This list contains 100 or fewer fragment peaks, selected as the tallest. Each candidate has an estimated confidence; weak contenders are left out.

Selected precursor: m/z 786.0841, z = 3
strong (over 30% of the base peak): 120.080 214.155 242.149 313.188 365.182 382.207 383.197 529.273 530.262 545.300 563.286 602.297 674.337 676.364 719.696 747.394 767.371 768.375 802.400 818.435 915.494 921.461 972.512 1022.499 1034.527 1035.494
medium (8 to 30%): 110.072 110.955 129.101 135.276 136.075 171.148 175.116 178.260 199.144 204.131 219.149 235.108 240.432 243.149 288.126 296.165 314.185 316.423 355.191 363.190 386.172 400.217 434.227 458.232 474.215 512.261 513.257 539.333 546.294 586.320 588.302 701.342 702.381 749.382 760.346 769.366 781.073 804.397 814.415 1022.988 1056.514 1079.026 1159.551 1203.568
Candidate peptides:
* TIKDENLTLENLGIQEPSSVR, probable
Mods: none; Precursor mass error: +1.0 ppm; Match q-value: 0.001; Neutral mass: 2355.230 Da; Order not shown by the fragments: T1-N6, L9-L12, G13-I14, P17-V20
Identified fragments:
- y1, 175.116
- y5, 545.300
- y6, 674.337
- y7, 802.400
- y9, 972.512
- b6, 701.342
- b7, 814.415
- b8, 915.494
- b8(2+), 458.232

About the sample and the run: Recorded for this sample: organism: Saccharomyces cerevisiae. Proteins were proteolysed with trypsin. Ion dissociation was performed by HCD.